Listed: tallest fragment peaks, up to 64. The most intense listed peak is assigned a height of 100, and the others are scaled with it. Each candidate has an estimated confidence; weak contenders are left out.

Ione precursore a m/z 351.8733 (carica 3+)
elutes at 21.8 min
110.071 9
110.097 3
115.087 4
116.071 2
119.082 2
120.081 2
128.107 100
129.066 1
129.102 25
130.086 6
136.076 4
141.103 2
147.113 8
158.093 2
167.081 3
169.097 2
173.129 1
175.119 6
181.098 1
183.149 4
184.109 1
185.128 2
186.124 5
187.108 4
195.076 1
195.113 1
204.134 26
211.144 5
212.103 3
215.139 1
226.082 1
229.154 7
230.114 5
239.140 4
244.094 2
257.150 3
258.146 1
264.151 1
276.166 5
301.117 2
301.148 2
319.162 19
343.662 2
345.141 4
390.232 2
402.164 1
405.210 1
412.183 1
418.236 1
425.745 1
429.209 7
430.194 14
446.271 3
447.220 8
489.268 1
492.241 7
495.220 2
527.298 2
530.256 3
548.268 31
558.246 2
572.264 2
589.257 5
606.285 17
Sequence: GKELVHSVGK
Probability: 99%
Mods: none
Calculated monoisotopic mass: 1052.5978 Da
Bonds covered: 5 of 9
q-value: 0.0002
From protein: Reactive oxygen species modulator 1 (A0A8R2AJD3)
Position in protein: 49-58
Organism: Bombyx mori
Precursor neutral mass: 1052.598 Da
Order taken from the database: G1-K2, E3-V5, S7-V8
Ion assignments:
110.071 9 "immonium H"
110.097 3 "unassigned"
115.087 4 "unassigned"
116.071 2 "unassigned"
119.082 2 "unassigned"
120.081 2 "unassigned"
128.107 100 "unassigned"
129.066 1 "unassigned"
129.102 25 "y1-H2O"
130.086 6 "y1-NH3"
136.076 4 "unassigned"
141.103 2 "unassigned"
147.113 8 "y1"
158.093 2 "unassigned"
167.081 3 "unassigned"
169.097 2 "b2-NH3"
173.129 1 "unassigned"
175.119 6 "unassigned"
181.098 1 "unassigned"
183.149 4 "unassigned"
184.109 1 "unassigned"
185.128 2 "unassigned"
186.124 5 "b2"
187.108 4 "y2-NH3"
195.076 1 "unassigned"
195.113 1 "unassigned"
204.134 26 "y2"
211.144 5 "unassigned"
212.103 3 "unassigned"
215.139 1 "unassigned"
226.082 1 "unassigned"
229.154 7 "unassigned"
230.114 5 "unassigned"
239.140 4 "unassigned"
244.094 2 "unassigned"
257.150 3 "unassigned"
258.146 1 "unassigned"
264.151 1 "y5^2"
276.166 5 "unassigned"
301.117 2 "unassigned"
301.148 2 "unassigned"
319.162 19 "unassigned"
343.662 2 "unassigned"
345.141 4 "unassigned"
390.232 2 "y4"
402.164 1 "unassigned"
405.210 1 "unassigned"
412.183 1 "unassigned"
418.236 1 "unassigned"
425.745 1 "b8^2"
429.209 7 "unassigned"
430.194 14 "unassigned"
446.271 3 "unassigned"
447.220 8 "unassigned"
489.268 1 "unassigned"
492.241 7 "unassigned"
495.220 2 "unassigned"
527.298 2 "y5"
530.256 3 "unassigned"
548.268 31 "unassigned"
558.246 2 "unassigned"
572.264 2 "unassigned"
589.257 5 "unassigned"
606.285 17 "unassigned"

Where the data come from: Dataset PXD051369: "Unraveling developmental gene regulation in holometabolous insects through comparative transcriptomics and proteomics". Species sampled: Bombyx mori. The sample: material: whole animal; time: egg, freshly laid (white); stage: egg. The digestion used trypsin. Fragmentation by HCD; spectra measured on Orbitrap Exploris 480.